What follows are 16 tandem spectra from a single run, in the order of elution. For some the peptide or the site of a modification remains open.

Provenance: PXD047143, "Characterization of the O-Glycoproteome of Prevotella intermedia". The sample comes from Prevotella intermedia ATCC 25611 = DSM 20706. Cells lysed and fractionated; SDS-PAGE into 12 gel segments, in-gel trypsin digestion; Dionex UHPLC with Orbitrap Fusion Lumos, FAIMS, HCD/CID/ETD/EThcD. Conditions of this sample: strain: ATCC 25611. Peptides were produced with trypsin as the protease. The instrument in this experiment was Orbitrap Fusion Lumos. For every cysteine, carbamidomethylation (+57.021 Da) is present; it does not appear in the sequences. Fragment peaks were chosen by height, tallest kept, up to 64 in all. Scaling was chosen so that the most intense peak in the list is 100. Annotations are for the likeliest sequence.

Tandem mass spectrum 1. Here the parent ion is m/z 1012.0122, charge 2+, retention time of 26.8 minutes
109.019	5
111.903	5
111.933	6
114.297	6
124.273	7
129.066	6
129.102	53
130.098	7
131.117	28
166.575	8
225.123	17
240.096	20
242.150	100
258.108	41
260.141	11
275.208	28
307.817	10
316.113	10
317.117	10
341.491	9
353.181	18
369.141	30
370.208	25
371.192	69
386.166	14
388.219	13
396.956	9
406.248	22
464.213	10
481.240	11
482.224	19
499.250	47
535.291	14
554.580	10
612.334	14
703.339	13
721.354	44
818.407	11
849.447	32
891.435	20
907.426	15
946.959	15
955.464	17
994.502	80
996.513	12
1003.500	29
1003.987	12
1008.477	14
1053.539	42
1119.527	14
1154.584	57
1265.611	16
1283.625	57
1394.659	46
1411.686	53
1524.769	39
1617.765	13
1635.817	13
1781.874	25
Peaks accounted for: y2 = 275.21; y3 = 406.25; y4 = 535.29; y6 = 721.35; y7 = 849.45; y8 = 996.51; y9 = 1053.54; y10 = 1154.58; y11 = 1283.63; y12 = 1411.69; y13 = 1524.77; y15 = 1781.87; y15++ = 891.44; y16++ = 955.46; b2 = 242.15; b3 = 371.19; b4 = 499.25; b5 = 612.33; b14 = 1617.77; y1-H2O = 129.10; y6-H2O = 703.34; y11-H2O = 1265.61; y12-NH3 = 1394.66; y14-NH3++ = 818.41; y16-NH3++ = 946.96; b2-NH3 = 225.12; b3-H2O = 353.18; b4-H2O = 481.24; b4-NH3 = 482.22; precursor-NH3++ = 1003.50; int(QQ(deam)) = 258.11; int(MK) = 260.14; int(GEE) = 316.11; int(QLQ) = 370.21; int(QQ(deam)Q) = 386.17
Peptide call: LQQ(deam)QLQETGFKGEEMKK (medium, 75%); LQQQ(deam)LQETGFKGEEMKK (very low, 25%)
These differ only in where the modification sits.

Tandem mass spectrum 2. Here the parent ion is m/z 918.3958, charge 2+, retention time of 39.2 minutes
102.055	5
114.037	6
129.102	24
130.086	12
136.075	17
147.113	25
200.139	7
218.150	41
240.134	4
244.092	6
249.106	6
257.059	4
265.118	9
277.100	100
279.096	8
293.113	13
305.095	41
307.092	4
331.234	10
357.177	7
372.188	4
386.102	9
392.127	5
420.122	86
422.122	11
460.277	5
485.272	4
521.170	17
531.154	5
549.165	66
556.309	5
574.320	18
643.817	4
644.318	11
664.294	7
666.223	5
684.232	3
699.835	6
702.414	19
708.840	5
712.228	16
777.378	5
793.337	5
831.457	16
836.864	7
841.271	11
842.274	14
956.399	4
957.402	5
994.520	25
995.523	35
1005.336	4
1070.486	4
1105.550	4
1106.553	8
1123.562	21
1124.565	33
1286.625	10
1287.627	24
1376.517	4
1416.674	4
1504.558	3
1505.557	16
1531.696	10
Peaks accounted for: y1 = 147.11; y2 = 218.15; y3 = 331.23; y4 = 460.28; y5 = 574.32; y6 = 702.41; y7 = 831.46; y8 = 994.52; y9 = 1123.56; y10 = 1286.63; y10++ = 643.82; y13++ = 836.86; b6 = 842.27; b7 = 1005.34; b10 = 1376.52; b11 = 1505.56; y1-H2O = 129.10; y1-NH3 = 130.09; y2-H2O = 200.14; y5-H2O = 556.31; y9-H2O = 1105.55; int(NEI) = 357.18; int(EKN) = 372.19; int(KNEI) = 485.27; imm E = 102.06; imm Y = 136.08
Peptide call: YCD(-h2o)EYEYEKNEIAK (low, 60%); YCDE(-h2o)YEYEKNEIAK (very low, 30%)
These differ only in where the modification sits.

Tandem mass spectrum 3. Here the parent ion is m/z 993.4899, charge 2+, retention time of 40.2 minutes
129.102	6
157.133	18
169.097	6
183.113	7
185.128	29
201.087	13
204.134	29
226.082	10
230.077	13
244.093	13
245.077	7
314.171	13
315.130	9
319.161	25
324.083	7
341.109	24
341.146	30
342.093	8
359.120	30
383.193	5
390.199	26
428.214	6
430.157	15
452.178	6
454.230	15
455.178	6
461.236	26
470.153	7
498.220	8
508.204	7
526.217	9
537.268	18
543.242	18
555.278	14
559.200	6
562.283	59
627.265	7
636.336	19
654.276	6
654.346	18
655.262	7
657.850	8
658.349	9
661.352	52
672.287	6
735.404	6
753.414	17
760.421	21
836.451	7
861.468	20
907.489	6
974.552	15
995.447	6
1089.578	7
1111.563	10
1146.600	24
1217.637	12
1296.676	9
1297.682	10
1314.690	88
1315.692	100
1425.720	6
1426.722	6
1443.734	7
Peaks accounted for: y2 = 204.13; y3 = 319.16; y4 = 390.20; y5 = 461.24; y6 = 562.28; y7 = 661.35; y8 = 760.42; y9 = 861.47; y10 = 974.55; y11 = 1089.58; y12 = 1146.60; y13 = 1217.64; y14 = 1314.69; y14++ = 657.85; y15 = 1443.73; b2 = 185.13; b3 = 314.17; b4 = 428.21; b5 = 543.24; b6 = 672.29; y1-H2O = 129.10; y14-H2O = 1296.68; y15-H2O = 1425.72; b5-NH3 = 526.22; b6-H2O = 654.28; b6-NH3 = 655.26; a2 = 157.13; int(PA) = 169.10; int(AE) = 201.09; int(EN-H2O) = 226.08; int(ND) = 230.08; int(EN) = 244.09; int(DQ(deam)) = 245.08; int(AEN) = 315.13; int(END-H2O) = 341.11; int(PAGD) = 341.15; int(END) = 359.12; int(AEND) = 430.16; int(PAGDL) = 454.23; int(PAGDLT) = 555.28; y14++ iso1 = 658.35; y14-H2O iso1 = 1297.68; y14 iso1 = 1315.69; y15-H2O iso1 = 1426.72
Peptide call: LAENDQ(deam)PAGDLTVVTAADGK (high, 98%)
Formula: C83H136N22O34
Calculated monoisotopic mass: 1984.9589 Da
From protein: Lipocalin-like domain-containing protein (CUB97_06975, A0A2M8M9W2)
Residues: 60-79
Species: Prevotella intermedia

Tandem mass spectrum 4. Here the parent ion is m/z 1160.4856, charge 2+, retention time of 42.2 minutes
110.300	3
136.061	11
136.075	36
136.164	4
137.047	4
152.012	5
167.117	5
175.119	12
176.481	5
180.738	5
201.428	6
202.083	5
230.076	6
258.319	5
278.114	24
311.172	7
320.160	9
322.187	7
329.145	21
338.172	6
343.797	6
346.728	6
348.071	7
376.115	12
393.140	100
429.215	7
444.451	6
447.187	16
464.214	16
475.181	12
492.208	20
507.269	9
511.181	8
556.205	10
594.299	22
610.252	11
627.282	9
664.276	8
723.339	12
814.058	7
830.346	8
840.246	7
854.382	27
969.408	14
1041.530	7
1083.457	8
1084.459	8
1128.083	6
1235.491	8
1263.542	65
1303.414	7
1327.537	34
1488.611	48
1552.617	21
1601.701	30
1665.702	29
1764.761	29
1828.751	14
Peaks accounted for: y1 = 175.12; y2 = 322.19; y4 = 507.27; y5 = 594.30; y6 = 723.34; y7 = 854.38; y8 = 969.41; y9 = 1083.46; y11 = 1327.54; y11++ = 664.28; y14 = 1552.62; y15 = 1665.70; y16 = 1828.75; b2 = 278.11; b3 = 393.14; b4 = 492.21; y11-CH4SO = 1263.54; y14-CH4SO = 1488.61; y15-CH4SO = 1601.70; y16-CH4SO = 1764.76; b3-NH3 = 376.12; b4-NH3 = 475.18; a4 = 464.21; int(ND-CO) = 202.08; int(ND) = 230.08; int(NDV) = 329.15; imm Y = 136.08; y9 iso1 = 1084.46
Peptide call: YNDVYIN(-nh3)GAPM(ox)NDMESGQFR (medium, 70%)

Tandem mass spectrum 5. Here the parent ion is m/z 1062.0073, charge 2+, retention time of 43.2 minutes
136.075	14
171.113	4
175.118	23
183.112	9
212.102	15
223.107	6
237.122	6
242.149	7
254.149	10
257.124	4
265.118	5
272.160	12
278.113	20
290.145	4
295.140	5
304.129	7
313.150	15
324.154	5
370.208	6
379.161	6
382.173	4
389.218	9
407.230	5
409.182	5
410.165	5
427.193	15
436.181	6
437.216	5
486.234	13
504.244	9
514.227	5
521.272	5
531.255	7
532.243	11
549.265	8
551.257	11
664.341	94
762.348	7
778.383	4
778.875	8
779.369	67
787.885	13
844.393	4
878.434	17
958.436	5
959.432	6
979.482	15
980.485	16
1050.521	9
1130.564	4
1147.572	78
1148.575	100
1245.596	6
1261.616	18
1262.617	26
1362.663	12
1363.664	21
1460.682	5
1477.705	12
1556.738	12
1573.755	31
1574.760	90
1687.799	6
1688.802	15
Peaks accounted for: y1 = 175.12; y2 = 290.15; y3 = 437.22; y4 = 551.26; y5 = 664.34; y6 = 779.37; y7 = 878.43; y8 = 979.48; y9 = 1050.52; y10 = 1147.57; y11 = 1261.62; y12 = 1362.66; b2 = 171.11; b3 = 272.16; b5 = 549.27; y6-NH3 = 762.35; y14-H2O = 1556.74; y14-H2O++ = 778.88; b3-H2O = 254.15; b5-H2O = 531.26; b5-NH3 = 532.24; a5 = 521.27; int(NP) = 212.10; int(TY-CO) = 237.12; int(TY) = 265.12; int(YN) = 278.11; int(TNP-H2O) = 295.14; int(TNP) = 313.15; int(TYN) = 379.16; int(GTYN) = 436.18; imm Y = 136.08; y8 iso1 = 980.49; y10 iso1 = 1148.58; y11 iso1 = 1262.62
Peptide call: IGTYNPN(deam)TNPATVDLNFDR (fairly high, 95%)
Formula: C92H139N25O33
Calculated monoisotopic mass: 2121.9967 Da
From protein: Small ribosomal subunit protein bS16 (rpsP, A0A2A6ECG5)
Residues: 37-55
Species: Prevotella intermedia

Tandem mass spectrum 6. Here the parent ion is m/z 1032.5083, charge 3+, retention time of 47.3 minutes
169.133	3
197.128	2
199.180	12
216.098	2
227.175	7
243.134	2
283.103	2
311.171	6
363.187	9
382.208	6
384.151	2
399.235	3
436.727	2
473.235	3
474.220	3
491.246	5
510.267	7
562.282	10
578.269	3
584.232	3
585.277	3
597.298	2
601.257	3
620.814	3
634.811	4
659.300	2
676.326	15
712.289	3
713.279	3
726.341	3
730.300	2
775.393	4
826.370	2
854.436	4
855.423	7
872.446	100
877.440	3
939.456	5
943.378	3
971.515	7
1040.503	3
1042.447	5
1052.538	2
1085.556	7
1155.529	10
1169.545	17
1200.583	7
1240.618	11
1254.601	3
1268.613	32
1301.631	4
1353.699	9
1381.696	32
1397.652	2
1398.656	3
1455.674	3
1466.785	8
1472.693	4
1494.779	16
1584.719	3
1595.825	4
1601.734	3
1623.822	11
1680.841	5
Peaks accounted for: no assignments
Peptide call: no confident match

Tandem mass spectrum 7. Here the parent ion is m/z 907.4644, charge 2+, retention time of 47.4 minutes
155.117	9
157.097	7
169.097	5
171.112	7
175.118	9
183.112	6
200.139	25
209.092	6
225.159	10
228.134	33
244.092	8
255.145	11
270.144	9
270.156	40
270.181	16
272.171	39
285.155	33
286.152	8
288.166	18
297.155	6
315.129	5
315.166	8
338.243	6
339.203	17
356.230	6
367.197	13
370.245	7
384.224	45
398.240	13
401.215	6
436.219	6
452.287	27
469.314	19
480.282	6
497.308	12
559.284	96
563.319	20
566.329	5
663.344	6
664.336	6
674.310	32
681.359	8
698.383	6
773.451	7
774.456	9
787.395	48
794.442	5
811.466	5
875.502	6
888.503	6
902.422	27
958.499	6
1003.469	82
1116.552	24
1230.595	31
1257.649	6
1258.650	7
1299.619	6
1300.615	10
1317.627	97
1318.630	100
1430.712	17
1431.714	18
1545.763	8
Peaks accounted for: no assignments
Peptide call: not identified

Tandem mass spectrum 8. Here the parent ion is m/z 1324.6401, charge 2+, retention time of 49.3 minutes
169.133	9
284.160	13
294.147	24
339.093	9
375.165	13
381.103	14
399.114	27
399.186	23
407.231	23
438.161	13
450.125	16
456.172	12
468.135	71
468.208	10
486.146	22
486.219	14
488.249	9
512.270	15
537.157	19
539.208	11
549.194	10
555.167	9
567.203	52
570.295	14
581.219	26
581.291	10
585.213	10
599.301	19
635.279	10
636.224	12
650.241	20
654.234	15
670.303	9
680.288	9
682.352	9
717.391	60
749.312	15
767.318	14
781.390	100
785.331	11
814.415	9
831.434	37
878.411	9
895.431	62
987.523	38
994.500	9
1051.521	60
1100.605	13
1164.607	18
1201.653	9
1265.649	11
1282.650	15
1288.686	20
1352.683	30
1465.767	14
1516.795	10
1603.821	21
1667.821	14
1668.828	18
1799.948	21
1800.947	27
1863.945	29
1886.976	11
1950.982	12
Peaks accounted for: y2 = 294.15; y3 = 407.23; y4 = 570.30; y6 = 781.39; y7 = 895.43; y8 = 994.50; y9 = 1051.52; y10 = 1164.61; y11 = 1265.65; y12 = 1352.68; y13 = 1465.77; y15 = 1667.82; y17 = 1863.95; y18 = 1950.98; b8 = 785.33; y6-CH4SO = 717.39; y7-CH4SO = 831.43; y7-NH3 = 878.41; y9-CH4SO = 987.52; y10-CH4SO = 1100.61; y11-CH4SO = 1201.65; y12-CH4SO = 1288.69; y14-CH4SO = 1516.80; y15-CH4SO = 1603.82; y17-CH4SO = 1799.95; y18-CH4SO = 1886.98; b6-H2O = 581.22; b7-H2O = 680.29; b8-H2O = 767.32; int(VSP) = 284.16; int(PNY) = 375.17; int(ED(-h2o)DG) = 399.11; int(PVSD) = 399.19; int(PNYL) = 488.25; int(PVSDI) = 512.27; int(PVSDIS) = 599.30; y15 iso1 = 1668.83; y17-CH4SO iso1 = 1800.95
Peptide call: IED(-h2o)DGSVSPVSDISTLGVNPNYLM(ox)K (very low, 30%); IEDD(-h2o)GSVSPVSDISTLGVNPNYLM(ox)K (very low, 30%); IEDDGS(-h2o)VSPVSDISTLGVNPNYLM(ox)K (very low, 15%); IE(-h2o)DDGSVSPVSDISTLGVNPNYLM(ox)K (very low, 15%)
These differ only in where the modification sits.

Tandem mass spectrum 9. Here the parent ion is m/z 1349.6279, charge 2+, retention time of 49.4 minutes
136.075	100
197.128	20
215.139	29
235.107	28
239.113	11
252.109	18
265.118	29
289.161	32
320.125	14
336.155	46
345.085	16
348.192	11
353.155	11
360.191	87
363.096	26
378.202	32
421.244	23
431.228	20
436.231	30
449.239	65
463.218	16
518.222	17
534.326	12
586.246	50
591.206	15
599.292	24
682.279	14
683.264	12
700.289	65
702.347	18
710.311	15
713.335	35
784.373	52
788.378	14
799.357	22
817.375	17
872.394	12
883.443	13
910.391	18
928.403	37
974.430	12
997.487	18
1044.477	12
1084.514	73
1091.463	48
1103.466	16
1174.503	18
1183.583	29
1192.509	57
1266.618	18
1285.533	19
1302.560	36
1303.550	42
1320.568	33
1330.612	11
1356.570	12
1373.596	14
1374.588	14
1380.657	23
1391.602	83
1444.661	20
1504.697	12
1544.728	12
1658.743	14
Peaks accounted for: no assignments
Peptide call: unassigned

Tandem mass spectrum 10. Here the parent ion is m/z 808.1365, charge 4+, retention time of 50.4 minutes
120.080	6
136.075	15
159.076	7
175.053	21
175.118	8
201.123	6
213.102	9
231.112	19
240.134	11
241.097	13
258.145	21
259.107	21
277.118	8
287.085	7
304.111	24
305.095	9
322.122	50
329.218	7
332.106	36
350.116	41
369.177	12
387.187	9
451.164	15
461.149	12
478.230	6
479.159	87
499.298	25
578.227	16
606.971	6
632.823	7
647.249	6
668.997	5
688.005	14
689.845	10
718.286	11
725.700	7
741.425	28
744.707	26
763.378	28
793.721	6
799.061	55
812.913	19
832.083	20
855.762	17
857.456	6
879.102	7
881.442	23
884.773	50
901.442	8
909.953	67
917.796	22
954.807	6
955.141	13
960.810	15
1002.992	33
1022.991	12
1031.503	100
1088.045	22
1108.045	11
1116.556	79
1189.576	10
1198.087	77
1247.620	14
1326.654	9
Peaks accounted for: y1 = 175.12; y4 = 499.30; y6 = 741.43; y10++ = 632.82; y11++ = 689.85; y12++ = 763.38; y13++ = 812.91; y14++ = 881.44; y15++ = 909.95; y15+++ = 606.97; y16++ = 1002.99; y16+++ = 669.00; y17++ = 1031.50; y17+++ = 688.01; y18++ = 1088.05; y18+++ = 725.70; y19++ = 1116.56; y19+++ = 744.71; y20++ = 1198.09; y20+++ = 799.06; y21++ = 1247.62; y21+++ = 832.08; y22+++ = 855.76; y23++ = 1326.65; y23+++ = 884.77; y24+++ = 917.80; y25+++ = 960.81; b2 = 350.12; b3 = 479.16; b4 = 578.23; y15-NH3++ = 901.44; y17-NH3++ = 1022.99; y19-NH3++ = 1108.05; y20-NH3++ = 1189.58; b2-H2O = 332.11; b3-H2O = 461.15; b5-H2O = 647.25; b6-H2O = 718.29; a1 = 175.05; a2 = 322.12; a3 = 451.16; int(SA) = 159.08; int(VSA-H2O) = 240.13; int(VSA) = 258.15; int(FE-H2O) = 259.11; int(FE) = 277.12; int(EVSA) = 387.19; imm F = 120.08; imm Y = 136.08
Peptide call: (ac)-CFEVSAVYGLGWGHVFNHRDDLEPINR (fairly high, 85%)
Formula: C145H209N41O42S
Calculated monoisotopic mass: 3228.5200 Da

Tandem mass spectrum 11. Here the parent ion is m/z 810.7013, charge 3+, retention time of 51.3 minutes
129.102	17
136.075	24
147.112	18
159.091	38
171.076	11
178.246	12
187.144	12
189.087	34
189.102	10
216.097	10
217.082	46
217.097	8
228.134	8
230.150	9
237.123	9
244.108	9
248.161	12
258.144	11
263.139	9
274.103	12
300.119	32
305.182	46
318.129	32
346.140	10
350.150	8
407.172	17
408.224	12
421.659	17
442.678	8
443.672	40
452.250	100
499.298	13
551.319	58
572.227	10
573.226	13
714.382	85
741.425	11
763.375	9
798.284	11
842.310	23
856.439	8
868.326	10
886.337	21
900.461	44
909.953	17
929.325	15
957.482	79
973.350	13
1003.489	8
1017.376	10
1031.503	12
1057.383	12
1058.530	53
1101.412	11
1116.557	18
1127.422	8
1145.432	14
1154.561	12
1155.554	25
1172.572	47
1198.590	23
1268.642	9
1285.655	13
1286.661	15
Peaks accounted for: y1 = 147.11; y2 = 248.16; y3 = 305.18; y4 = 452.25; y5 = 551.32; y6 = 714.38; y7 = 900.46; y8 = 957.48; y9 = 1058.53; y10 = 1172.57; y11 = 1285.66; b2 = 217.08; b3 = 318.13; b8 = 886.34; b9 = 1017.38; b10 = 1145.43; y1-H2O = 129.10; y2-H2O = 230.15; y10-H2O = 1154.56; y10-NH3 = 1155.55; b3-H2O = 300.12; b8-H2O = 868.33; b10-H2O = 1127.42; a2 = 189.09; int(NT) = 216.10; int(LN) = 228.13; int(GW) = 244.11; int(YV) = 263.14; int(WY) = 350.15; int(GWY) = 407.17; imm Y = 136.08; imm W = 159.09; y11 iso1 = 1286.66
Peptide call: SETISTQDMQLNTGWYVFGTK and an aluminium ion in place of three protons (+23.958 Da), position not fixed by the fragments (fairly high, 90%)

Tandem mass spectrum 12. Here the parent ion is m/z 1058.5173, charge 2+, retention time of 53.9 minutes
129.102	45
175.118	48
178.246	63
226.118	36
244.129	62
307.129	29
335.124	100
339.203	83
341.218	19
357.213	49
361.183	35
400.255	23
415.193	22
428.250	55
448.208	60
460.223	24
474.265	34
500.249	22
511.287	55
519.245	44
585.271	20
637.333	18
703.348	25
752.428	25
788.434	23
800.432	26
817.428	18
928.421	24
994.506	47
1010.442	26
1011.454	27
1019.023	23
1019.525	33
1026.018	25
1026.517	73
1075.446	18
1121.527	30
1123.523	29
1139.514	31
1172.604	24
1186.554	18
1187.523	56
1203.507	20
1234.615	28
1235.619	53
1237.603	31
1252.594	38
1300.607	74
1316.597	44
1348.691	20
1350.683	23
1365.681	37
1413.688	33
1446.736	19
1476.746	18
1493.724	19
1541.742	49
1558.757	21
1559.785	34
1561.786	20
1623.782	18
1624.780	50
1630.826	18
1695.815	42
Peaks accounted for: y1 = 175.12; y3 = 361.18; y4 = 474.27; y5 = 637.33; y8 = 928.42; y10 = 1187.52; y11 = 1300.61; y12 = 1413.69; y13 = 1541.74; b2 = 244.13; b3 = 357.21; b4 = 428.25; b6 = 703.35; y15-CH4SO = 1695.82; b2-H2O = 226.12; b3-H2O = 339.20; b5-CH4SO = 511.29; b7-CH4SO = 752.43; b14-H2O = 1624.78; a4 = 400.26; precursor-CH4SO++ = 1026.52; int(LAM(ox)Q) = 460.22
Peptide call: DKLAM(ox)QIIQMAGM(diox)YLGER (medium, 75%); DKLAMQIIQM(ox)AGM(diox)YLGER (very low, 15%)
These differ only in where the modification sits.

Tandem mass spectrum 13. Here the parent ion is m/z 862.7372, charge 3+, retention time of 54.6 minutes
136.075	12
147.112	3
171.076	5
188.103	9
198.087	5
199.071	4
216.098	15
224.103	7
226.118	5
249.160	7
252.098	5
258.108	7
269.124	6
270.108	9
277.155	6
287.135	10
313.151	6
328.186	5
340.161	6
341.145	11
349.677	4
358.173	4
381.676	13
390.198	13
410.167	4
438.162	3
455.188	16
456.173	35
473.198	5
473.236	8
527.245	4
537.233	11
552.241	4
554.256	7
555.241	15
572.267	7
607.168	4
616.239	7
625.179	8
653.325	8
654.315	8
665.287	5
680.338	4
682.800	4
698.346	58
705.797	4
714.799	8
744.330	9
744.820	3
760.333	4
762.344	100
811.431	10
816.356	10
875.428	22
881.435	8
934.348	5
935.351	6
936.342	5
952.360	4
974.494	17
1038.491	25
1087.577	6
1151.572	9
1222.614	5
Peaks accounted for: y1 = 147.11; y4 = 390.20; y5 = 537.23; y6 = 665.29; y7 = 762.34; y7++ = 381.68; y8 = 875.43; y9 = 1038.49; y10 = 1151.57; y11 = 1222.61; b2 = 216.10; b3 = 287.14; b4 = 358.17; b6 = 625.18; b9 = 952.36; y5-CH4SO = 473.24; y7-CH4SO = 698.35; y7-H2O = 744.33; y7-CH4SO++ = 349.68; y8-CH4SO = 811.43; y9-CH4SO = 974.49; y10-CH4SO = 1087.58; y12-H2O++ = 653.33; b2-H2O = 198.09; b2-NH3 = 199.07; b3-NH3 = 270.11; b4-H2O = 340.16; b4-NH3 = 341.15; b6-H2O = 607.17; b9-H2O = 934.35; a2 = 188.10; int(PQ) = 226.12; int(IY-CO) = 249.16; int(IY) = 277.16; int(VLD) = 328.19; int(PQM(ox)GGE) = 616.24; imm Y = 136.08; b9-H2O iso1 = 935.35
Peptide call: QSAADVVLDITPTAIYLPQM(ox)GGEK plus an iron(III) ion in place of three protons (+52.911 Da), site not determined (fairly high, 90%)

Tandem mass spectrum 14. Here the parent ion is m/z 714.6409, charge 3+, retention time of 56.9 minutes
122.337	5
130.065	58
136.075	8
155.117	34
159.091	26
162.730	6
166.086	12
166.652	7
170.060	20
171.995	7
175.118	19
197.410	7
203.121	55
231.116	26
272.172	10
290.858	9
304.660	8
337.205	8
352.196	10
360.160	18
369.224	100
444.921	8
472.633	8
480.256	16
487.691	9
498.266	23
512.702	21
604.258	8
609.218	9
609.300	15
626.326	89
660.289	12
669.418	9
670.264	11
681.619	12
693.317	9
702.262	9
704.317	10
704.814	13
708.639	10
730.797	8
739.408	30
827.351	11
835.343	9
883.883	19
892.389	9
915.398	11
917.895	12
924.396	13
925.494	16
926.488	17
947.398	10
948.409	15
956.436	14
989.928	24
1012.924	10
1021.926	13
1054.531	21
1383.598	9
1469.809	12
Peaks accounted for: y1 = 175.12; y2 = 272.17; y3 = 369.22; y4 = 498.27; y5 = 626.33; y6 = 739.41; y7 = 925.49; y8 = 1054.53; y9++ = 604.26; y11++ = 704.32; y13++ = 835.34; y16++ = 1021.93; y16+++ = 681.62; b2 = 231.12; b3 = 360.16; y3-NH3 = 352.20; y4-H2O = 480.26; y5-NH3 = 609.30; y5-H2O++ = 304.66; y15-H2O++ = 947.40; y16-CH4SO++ = 989.93; y16-H2O++ = 1012.92; a2 = 203.12; precursor-H2O+++ = 708.64; imm W = 159.09; y11++ iso1 = 704.81
Peptide call: VMELM(ox)DTVDEWIQEPPR with a calcium ion in place of two protons (+37.947 Da) (unlocalised) (fairly high, 90%)
From protein: Elongation factor Tu (tuf, A0A2A6EK37)
Residues: 190-206
Species: Prevotella intermedia

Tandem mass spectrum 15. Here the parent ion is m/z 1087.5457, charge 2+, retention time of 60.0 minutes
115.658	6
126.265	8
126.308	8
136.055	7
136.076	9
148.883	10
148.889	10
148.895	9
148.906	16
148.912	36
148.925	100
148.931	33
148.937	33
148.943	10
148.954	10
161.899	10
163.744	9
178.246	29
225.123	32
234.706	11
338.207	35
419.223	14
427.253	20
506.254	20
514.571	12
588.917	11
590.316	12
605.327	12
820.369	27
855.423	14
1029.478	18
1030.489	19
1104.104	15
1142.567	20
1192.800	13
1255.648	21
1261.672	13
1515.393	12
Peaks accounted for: y4 = 419.22; y5 = 506.25; y6 = 605.33; y8 = 855.42; y10 = 1029.48; y11 = 1142.57; y12 = 1255.65; b4 = 427.25; b5 = 590.32; b7 = 820.37; b2-H2O = 225.12; b3-H2O = 338.21; imm Y = 136.08; y10 iso1 = 1030.49
Peptide call: (ac)-VTLAYDDVLLSSSYVSGTNK (fairly high, 85%)
Formula: C96H152N22O35
Calculated monoisotopic mass: 2173.0790 Da

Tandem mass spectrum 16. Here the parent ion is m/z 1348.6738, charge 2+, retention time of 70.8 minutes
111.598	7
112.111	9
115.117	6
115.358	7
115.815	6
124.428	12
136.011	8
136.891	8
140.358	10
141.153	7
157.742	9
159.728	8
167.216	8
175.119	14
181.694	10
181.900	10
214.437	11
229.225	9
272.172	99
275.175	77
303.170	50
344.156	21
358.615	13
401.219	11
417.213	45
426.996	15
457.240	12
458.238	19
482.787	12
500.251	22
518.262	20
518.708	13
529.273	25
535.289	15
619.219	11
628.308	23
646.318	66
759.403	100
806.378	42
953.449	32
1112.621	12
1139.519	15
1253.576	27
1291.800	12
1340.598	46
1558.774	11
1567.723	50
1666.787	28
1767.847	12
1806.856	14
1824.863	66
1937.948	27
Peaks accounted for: y1 = 175.12; y2 = 272.17; y3 = 401.22; y4 = 458.24; y5 = 529.27; y8 = 806.38; y9 = 953.45; y10 = 1139.52; y11 = 1253.58; y12 = 1340.60; y14 = 1567.72; y15 = 1666.79; y16 = 1767.85; y17 = 1824.86; y18 = 1937.95; b2 = 303.17; b3 = 417.21; b4 = 518.26; b5 = 646.32; b6 = 759.40; y17-H2O = 1806.86; b4-H2O = 500.25; b5-H2O = 628.31; a2 = 275.18; int(NTQ) = 344.16; int(INTQ) = 457.24
Peptide call: (+26)-YINTQLLGTVNLSNWFGGYAGEPR (fairly high, 90%)
Calculated monoisotopic mass: 2695.3395 Da